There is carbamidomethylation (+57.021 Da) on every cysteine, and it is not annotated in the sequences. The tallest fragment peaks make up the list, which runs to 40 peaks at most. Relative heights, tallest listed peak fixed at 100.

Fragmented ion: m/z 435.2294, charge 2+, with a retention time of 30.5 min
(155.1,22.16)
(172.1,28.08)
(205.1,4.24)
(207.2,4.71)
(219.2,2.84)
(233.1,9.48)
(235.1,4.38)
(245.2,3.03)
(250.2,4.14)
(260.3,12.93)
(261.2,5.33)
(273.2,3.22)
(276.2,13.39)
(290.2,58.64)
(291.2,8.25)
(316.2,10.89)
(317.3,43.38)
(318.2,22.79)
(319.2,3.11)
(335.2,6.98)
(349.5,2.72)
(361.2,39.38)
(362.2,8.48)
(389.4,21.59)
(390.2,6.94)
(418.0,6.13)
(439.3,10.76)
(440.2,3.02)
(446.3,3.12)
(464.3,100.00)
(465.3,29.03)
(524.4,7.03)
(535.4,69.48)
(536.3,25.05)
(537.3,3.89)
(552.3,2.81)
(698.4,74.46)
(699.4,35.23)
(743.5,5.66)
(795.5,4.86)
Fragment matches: 260.3 (y2) | 317.3 (y3) | 464.3 (y4) | 535.4 (y5) | 698.4 (y6) | 172.1 (b2) | 335.2 (b3) | 446.3 (y4-H2O) | 795.5 (y7-NH3) | 155.1 (b2-NH3) | 465.3 (y4 isotope) | 536.3 (y5 isotope) | 699.4 (y6 isotope)
Leading candidate: GNYAFGIK
Est. probability: 99%
Chemical formula: C41H60N10O11
Calculated monoisotopic mass: 868.4443 Da
Explained intensity: 62%
Cleavages seen: 5 of 7
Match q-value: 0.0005
Neutral mass: 868.444 Da

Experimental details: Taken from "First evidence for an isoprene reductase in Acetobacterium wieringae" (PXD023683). The sample: organism: enrichment culture (Acetobacterium wieringae and Comamonas sp.); material: cells; medium: H2/bicarbonate minimal medium; treatment: isoprene; time: 10 days. The peptides come from proteins digested with trypsin. Spectra were acquired by HCD fragmentation; the instrument was Orbitrap Fusion Lumos. Fragment masses are of low resolution, good to about 0.5 m/z.